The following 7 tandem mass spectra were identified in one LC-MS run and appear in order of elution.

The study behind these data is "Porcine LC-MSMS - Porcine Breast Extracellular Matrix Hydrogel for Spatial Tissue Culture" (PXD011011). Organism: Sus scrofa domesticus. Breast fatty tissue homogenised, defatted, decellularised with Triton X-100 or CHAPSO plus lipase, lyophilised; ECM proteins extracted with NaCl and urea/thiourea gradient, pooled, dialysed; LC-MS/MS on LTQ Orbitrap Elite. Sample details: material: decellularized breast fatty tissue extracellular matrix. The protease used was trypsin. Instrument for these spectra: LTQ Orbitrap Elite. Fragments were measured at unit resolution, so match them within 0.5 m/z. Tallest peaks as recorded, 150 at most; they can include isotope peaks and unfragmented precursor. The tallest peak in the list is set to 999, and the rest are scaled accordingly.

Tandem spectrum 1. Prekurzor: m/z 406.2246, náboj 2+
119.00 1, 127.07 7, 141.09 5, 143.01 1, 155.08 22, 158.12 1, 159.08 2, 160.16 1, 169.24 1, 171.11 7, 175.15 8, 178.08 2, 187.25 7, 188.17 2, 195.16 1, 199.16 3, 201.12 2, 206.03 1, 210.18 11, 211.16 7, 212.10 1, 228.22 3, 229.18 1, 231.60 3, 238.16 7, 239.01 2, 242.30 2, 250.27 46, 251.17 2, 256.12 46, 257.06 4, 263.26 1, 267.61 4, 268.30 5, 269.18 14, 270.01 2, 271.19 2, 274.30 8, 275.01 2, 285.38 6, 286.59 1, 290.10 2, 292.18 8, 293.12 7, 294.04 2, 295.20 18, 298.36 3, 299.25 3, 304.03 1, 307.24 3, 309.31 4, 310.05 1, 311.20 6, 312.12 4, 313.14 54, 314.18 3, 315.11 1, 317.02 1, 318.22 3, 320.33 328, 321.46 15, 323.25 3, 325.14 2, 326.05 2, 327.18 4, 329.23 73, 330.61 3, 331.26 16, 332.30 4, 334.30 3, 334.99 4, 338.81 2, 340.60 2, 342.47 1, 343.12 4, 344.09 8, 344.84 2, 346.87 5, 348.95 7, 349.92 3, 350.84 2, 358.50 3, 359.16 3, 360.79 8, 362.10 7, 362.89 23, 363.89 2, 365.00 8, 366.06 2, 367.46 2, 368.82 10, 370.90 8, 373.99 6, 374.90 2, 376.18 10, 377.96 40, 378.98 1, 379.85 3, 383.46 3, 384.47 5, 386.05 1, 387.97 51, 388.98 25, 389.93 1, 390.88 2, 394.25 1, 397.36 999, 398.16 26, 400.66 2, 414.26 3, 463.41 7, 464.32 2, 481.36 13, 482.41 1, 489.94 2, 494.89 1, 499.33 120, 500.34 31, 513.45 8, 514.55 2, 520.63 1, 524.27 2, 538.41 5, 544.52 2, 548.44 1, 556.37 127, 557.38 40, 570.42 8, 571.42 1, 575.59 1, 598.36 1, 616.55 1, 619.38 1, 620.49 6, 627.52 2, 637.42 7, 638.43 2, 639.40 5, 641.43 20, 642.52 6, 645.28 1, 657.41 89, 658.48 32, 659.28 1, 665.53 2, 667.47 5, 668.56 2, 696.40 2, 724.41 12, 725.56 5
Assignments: 499.33 (y5); 250.27 (y5(2+)); 556.37 (y6); 657.41 (y7); 329.23 (y7(2+)); 377.96 (y8(2+)); 155.08 (b2); 256.12 (b3); 313.14 (b4); 320.33 (y7-H2O(2+)); 397.36 (parent-H2O(2+)); 500.34 (y5 M+1); 557.38 (y6 M+1); 658.48 (y7 M+1)
Possible peptides:
#1 GPTGPAGVR, 0.99
Formula: C34H58N12O11
Calculated monoisotopic mass: 810.4348 Da

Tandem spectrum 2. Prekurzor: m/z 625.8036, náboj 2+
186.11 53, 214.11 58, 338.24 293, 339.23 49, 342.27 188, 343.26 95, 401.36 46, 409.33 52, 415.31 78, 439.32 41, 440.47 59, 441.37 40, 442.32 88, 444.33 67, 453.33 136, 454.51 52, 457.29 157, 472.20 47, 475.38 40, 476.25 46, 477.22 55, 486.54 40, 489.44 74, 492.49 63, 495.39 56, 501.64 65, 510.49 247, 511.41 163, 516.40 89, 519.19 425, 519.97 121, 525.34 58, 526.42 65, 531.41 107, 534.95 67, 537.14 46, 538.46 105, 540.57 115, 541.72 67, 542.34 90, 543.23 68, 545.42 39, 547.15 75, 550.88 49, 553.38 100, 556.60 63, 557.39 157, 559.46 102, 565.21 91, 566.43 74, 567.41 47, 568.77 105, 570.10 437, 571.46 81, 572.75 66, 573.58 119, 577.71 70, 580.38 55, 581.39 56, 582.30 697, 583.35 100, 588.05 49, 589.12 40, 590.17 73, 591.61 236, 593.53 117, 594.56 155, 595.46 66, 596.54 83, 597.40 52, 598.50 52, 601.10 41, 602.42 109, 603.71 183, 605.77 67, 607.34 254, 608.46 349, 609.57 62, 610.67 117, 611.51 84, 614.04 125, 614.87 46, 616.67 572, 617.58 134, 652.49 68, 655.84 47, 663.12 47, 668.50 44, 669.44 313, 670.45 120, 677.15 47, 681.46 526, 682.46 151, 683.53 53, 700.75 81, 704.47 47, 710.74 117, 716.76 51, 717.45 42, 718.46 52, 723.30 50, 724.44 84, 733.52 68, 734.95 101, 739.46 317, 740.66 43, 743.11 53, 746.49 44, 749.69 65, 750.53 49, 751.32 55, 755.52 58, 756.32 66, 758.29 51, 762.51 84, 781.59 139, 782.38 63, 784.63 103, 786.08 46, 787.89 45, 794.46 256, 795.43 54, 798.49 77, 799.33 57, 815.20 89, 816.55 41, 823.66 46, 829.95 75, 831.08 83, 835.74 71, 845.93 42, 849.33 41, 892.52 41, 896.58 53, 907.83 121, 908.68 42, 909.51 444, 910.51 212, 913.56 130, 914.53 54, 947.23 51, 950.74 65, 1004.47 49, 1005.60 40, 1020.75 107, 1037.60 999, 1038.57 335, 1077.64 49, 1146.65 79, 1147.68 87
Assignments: 338.24 (y2); 453.33 (y3); 582.30 (y4); 681.46 (y5); 794.46 (y6); 909.51 (y7); 1037.60 (y8); 519.19 (y8(2+)); 214.11 (b2); 342.27 (b3); 457.29 (b4); 669.44 (b6); 798.49 (b7); 913.56 (b8); 892.52 (y7-NH3); 439.32 (b4-H2O); 553.38 (b5-NH3); 652.49 (b6-NH3); 186.11 (a2); 542.34 (a5); 616.67 (parent-H2O(2+)); 454.51 (y3 M+1); 583.35 (y4 M+1); 670.45 (b6 M+1); 682.46 (y5 M+1); 795.43 (y6 M+1); 910.51 (y7 M+1); 914.53 (b8 M+1); 1038.57 (y8 M+1)
Possible peptides:
#1 NVQDLVEDYR, 0.99
Formula: C53H83N15O20
Calculated monoisotopic mass: 1249.5939 Da

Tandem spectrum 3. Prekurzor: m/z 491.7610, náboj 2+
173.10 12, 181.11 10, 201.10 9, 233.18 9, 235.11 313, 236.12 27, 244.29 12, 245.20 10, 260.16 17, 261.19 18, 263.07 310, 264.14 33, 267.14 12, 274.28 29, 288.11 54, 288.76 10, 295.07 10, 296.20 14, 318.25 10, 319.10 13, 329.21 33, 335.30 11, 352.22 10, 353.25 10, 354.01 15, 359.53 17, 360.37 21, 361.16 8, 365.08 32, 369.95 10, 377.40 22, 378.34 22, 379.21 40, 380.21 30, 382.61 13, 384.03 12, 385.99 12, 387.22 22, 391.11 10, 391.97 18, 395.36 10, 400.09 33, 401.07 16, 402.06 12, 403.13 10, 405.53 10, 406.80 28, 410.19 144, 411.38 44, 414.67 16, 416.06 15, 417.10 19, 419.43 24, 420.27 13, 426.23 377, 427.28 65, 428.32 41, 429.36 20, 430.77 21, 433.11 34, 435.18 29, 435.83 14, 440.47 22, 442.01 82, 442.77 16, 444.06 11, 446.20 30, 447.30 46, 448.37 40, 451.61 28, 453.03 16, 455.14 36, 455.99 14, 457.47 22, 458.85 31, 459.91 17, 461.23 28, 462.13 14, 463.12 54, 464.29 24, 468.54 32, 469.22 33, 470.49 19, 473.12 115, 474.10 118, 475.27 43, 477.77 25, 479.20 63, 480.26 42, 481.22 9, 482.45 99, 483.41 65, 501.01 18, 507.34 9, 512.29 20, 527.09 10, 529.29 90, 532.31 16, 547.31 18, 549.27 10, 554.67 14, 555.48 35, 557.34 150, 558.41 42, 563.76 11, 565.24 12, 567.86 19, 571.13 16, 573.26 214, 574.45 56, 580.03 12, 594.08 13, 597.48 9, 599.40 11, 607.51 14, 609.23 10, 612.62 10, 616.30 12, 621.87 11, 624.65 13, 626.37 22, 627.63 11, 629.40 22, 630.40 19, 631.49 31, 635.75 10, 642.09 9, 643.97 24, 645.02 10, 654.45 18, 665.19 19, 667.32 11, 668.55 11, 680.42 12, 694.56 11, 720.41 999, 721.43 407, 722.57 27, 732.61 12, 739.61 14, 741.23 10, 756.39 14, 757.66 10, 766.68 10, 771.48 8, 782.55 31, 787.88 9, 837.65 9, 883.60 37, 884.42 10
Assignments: 329.21 (y3); 426.23 (y4); 573.26 (y5); 720.41 (y6); 263.07 (b2); 410.19 (b3); 557.34 (b4); 235.11 (a2); 529.29 (a4); 482.45 (parent-H2O(2+)); 411.38 (b3 M+1); 427.28 (y4 M+1); 558.41 (b4 M+1); 574.45 (y5 M+1); 721.43 (y6 M+1)
Possible peptides:
#1 VYFFPGPR, 0.95
Formula: C50H67N11O10
Calculated monoisotopic mass: 981.5072 Da

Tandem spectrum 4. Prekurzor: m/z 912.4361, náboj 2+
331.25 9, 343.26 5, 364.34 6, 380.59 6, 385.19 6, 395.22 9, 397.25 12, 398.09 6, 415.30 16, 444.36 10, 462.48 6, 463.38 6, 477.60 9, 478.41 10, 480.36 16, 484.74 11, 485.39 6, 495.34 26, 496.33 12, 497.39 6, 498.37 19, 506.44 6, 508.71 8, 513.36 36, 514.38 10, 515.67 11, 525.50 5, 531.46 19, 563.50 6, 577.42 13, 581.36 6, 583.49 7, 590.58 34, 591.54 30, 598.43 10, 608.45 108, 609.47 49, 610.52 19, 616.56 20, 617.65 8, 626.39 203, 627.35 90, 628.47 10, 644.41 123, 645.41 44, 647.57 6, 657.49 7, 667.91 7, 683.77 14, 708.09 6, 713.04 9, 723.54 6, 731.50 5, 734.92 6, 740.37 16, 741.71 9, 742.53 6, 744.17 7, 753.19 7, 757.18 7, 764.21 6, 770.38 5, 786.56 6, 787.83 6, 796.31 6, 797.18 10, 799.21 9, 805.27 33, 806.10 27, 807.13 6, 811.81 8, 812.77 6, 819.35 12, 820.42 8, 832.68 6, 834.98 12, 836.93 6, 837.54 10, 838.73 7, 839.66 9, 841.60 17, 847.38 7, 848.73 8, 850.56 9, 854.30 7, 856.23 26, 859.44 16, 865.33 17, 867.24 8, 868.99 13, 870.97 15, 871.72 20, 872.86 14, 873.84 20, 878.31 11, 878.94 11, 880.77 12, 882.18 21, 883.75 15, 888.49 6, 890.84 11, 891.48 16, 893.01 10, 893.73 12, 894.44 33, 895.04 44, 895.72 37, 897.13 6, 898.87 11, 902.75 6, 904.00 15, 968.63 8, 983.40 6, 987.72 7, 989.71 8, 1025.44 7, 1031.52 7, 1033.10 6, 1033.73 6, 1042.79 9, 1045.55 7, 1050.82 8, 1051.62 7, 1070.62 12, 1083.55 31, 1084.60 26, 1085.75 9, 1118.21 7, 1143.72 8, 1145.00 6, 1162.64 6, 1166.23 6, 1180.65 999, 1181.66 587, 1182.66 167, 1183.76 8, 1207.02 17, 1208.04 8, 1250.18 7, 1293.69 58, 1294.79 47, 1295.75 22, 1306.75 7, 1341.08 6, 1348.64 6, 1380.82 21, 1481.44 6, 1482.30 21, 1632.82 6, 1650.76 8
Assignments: 1083.55 (y8); 1180.65 (y9); 1293.69 (y10); 1380.82 (y11); 856.23 (y14(2+)); 644.41 (b6); 1084.60 (b10); 513.36 (b5-H2O); 626.39 (b6-H2O); 645.41 (b6 M+1); 1085.75 (b10 M+1); 1181.66 (y9 M+1); 1294.79 (y10 M+1)
Possible peptides:
#1 ITQTSLPPDMYEC[Carbamidomethyl]LR, 0.99
Formula: C78H126N20O26S2
Calculated monoisotopic mass: 1822.8594 Da

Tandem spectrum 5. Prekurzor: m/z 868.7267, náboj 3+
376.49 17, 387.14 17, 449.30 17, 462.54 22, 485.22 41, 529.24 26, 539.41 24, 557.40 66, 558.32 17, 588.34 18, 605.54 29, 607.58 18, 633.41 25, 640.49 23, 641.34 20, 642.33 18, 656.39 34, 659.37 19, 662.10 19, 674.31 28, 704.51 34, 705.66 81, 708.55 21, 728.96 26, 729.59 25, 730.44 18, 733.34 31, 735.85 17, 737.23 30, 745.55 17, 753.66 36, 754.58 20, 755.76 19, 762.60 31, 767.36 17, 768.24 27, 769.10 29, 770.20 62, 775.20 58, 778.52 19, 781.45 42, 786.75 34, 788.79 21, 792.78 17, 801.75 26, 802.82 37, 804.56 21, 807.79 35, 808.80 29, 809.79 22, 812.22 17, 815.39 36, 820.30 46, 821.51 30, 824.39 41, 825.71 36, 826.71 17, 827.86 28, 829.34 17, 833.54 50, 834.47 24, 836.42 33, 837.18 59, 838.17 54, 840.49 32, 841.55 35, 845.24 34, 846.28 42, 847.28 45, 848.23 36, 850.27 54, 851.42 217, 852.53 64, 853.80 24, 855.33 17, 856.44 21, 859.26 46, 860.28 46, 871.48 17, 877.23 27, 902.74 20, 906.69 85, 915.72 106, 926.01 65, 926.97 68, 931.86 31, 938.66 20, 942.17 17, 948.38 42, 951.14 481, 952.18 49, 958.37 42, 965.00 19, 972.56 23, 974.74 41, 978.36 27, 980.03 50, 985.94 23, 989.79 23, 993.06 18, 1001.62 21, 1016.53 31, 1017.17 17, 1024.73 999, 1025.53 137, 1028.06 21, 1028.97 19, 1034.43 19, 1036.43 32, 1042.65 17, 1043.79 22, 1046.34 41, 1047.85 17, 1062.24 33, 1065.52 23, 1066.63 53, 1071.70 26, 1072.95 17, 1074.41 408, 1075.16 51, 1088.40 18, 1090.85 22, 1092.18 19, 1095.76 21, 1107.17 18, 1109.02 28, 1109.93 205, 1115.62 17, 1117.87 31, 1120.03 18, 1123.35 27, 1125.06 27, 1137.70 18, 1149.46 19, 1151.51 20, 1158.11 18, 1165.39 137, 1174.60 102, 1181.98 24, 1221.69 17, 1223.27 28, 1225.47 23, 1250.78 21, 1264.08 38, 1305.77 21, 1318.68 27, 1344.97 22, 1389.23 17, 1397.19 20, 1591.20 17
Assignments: 833.54 (y7); 705.66 (y12(2+)); 851.42 (y14(2+)); 915.72 (y15(2+)); 951.14 (y16(2+)); 1024.73 (y17(2+)); 1074.41 (y18(2+)); 1109.93 (y19(2+)); 557.40 (b6); 704.51 (b7); 1066.63 (b10); 906.69 (y15-H2O(2+)); 1165.39 (y20-H2O(2+)); 558.32 (b6 M+1); 834.47 (y7 M+1)
Possible peptides:
#1 AGEEAVFAQYESFQVDSAAEHYR, 0.90
Formula: C115H162N30O40
Calculated monoisotopic mass: 2603.1565 Da

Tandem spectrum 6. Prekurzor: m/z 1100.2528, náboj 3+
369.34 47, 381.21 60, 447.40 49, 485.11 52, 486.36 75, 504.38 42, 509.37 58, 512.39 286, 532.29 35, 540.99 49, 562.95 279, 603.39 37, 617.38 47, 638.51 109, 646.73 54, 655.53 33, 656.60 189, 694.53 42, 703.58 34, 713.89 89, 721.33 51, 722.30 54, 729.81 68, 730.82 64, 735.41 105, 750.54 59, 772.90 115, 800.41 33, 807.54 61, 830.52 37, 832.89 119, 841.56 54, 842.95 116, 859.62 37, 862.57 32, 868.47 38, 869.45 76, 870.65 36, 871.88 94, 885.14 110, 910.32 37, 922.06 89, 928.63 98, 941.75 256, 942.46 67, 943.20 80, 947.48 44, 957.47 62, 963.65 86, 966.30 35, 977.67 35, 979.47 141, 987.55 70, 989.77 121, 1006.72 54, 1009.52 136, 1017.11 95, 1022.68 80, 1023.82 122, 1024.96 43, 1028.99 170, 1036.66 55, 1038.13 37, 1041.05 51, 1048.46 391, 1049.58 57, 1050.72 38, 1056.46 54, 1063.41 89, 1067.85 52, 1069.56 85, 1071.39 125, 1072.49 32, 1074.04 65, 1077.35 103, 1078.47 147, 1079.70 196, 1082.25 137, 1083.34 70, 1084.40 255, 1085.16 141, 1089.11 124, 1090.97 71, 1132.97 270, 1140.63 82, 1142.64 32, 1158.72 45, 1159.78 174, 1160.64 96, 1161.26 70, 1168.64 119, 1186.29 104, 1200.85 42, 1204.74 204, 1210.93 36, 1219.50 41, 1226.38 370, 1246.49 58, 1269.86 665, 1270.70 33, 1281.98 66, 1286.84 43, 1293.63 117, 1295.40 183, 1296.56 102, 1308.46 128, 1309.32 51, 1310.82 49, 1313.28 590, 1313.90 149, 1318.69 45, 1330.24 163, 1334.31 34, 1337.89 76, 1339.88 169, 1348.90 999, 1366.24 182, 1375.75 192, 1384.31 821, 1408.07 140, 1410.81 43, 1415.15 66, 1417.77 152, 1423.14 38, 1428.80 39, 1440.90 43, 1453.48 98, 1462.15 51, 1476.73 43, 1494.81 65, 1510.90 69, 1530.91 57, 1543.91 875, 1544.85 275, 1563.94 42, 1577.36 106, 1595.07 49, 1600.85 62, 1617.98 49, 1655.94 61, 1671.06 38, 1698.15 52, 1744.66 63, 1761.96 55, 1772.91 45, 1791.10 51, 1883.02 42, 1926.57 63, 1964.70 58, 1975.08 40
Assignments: 869.45 (y8); 1023.82 (y10); 512.39 (y10(2+)); 562.95 (y11(2+)); 841.56 (y16(2+)); 885.14 (y17(2+)); 941.75 (y18(2+)); 1048.46 (y20(2+)); 1168.64 (y22(2+)); 1226.38 (y23(2+)); 1269.86 (y24(2+)); 1313.28 (y25(2+)); 1348.90 (y26(2+)); 1384.31 (y27(2+)); 1440.90 (y28(2+)); 1028.99 (y30(3+)); 532.29 (b5); 603.39 (b6); 963.65 (b10); 1204.74 (b12); 1318.69 (b13); 1417.77 (b14); 1530.91 (b15); 1617.98 (b16); 1293.63 (b25(2+)); 1159.78 (y22-H2O(2+)); 1339.88 (y26-H2O(2+)); 1063.41 (a11); 1024.96 (y10 M+1)
Possible peptides:
#1 DVFGLAASSDQLNVISC[Carbamidomethyl]QGLVTPGRPGISLVK, 0.90
Formula: C144H240N40O46S
Calculated monoisotopic mass: 3297.7391 Da

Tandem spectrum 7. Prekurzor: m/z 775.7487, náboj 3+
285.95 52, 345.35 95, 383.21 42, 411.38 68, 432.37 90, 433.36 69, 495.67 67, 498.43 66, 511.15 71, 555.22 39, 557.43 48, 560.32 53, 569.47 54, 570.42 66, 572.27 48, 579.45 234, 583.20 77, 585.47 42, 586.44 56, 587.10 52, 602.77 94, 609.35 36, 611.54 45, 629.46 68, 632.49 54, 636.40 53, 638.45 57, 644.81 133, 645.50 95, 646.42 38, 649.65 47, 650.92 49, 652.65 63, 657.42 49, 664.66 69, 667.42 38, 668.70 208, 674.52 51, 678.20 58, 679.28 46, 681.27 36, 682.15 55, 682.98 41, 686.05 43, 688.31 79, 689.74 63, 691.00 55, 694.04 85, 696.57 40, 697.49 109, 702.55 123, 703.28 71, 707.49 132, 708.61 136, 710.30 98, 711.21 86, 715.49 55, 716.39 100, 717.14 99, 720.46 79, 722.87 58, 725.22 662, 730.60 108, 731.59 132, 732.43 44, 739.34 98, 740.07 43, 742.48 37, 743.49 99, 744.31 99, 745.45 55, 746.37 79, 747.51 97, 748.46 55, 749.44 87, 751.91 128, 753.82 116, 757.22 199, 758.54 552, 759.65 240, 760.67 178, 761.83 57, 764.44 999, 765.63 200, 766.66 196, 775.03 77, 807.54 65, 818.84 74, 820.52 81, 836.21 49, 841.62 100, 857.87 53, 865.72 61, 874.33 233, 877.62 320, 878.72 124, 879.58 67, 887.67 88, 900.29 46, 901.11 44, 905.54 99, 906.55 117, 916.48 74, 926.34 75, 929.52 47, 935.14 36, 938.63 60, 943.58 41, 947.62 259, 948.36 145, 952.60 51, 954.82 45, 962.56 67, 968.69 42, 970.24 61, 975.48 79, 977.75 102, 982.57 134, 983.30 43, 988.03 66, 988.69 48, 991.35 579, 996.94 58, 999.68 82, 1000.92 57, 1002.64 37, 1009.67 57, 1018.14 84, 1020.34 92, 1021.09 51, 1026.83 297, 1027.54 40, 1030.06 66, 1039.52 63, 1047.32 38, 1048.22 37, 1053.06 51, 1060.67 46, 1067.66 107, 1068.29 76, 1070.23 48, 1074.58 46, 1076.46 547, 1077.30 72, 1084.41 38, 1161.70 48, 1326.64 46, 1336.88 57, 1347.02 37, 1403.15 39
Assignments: 345.35 (y3); 432.37 (y4); 579.45 (y5); 707.49 (y6); 764.44 (y7); 877.62 (y8); 1161.70 (y11); 498.43 (b4); 645.50 (b5); 758.54 (b6); 668.70 (b12(2+)); 725.22 (b13(2+)); 874.33 (b16(2+)); 947.62 (b17(2+)); 991.35 (b18(2+)); 1026.83 (b19(2+)); 1076.46 (b20(2+)); 747.51 (y7-NH3); 887.67 (b7-H2O); 1002.64 (b8-H2O); 1060.67 (b9-NH3); 905.54 (b7 or y17-H2O(2+)); 646.42 (b5 M+1); 748.46 (y7-NH3 M+1); 759.65 (b6 M+1); 765.63 (y7 M+1); 878.72 (y8 M+1)
Possible peptides:
#1 RDILFLFDGSGNLLGQFSAVR, 0.99
Formula: C106H165N29O30
Calculated monoisotopic mass: 2324.2277 Da